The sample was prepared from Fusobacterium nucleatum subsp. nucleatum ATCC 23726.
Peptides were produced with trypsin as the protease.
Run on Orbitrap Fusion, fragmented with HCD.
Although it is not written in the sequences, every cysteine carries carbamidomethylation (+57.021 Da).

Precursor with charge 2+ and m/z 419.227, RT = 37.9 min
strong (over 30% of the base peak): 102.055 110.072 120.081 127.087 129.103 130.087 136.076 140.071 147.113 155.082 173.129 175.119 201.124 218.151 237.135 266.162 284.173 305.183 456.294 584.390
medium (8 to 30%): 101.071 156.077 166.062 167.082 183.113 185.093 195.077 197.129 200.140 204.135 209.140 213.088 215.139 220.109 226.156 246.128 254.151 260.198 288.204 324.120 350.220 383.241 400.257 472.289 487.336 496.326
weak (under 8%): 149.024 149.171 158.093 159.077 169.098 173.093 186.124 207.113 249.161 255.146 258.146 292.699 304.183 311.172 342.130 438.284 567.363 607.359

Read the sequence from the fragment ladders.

Precursor (2+) at m/z 419.227: neutral mass 836.439 Da.

Start at 19.018 (water plus a proton) and follow the y series from the C-terminus:
y1 147.113: +128.095 = K
y2 284.173: +137.060 = H
y3 383.241: +99.068 = V
y4 496.326: +113.085 = L/I
Whole peptide (MH+) minus the last y ion: 341.12 = a stretch that the mass alone does not identify

b series (read from the N-terminus; start 1.007, a proton):
b2 213.088: +212.081 = a gap (could be D + P, in either order)
b3 342.130: +129.042 = E

These singly charged ions give only part of the sequence: (212.081 Da)ELVHK. Mass does not tell L from I, so L stands for either.

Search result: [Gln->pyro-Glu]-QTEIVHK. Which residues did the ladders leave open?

Gap 212.081 -> [Gln->pyro-Glu]-QT (212.080)
Whole peptide: calculated 836.439 Da, measured 836.439.

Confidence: 0.99
Interpreted peaks:
101.07: imm. Q
102.06: imm. E
110.07: imm. H
129.10: y1-H2O
130.09: y1-NH3
147.11: y1
185.09: a2
195.08: b2-H2O
213.09: b2
266.16: y2-H2O
284.17: y2
304.18: y5-H2O 2+
324.12: b3-H2O
342.13: b3
350.22: internal-IVH
383.24: y3
496.33: y4
607.36: y5-H2O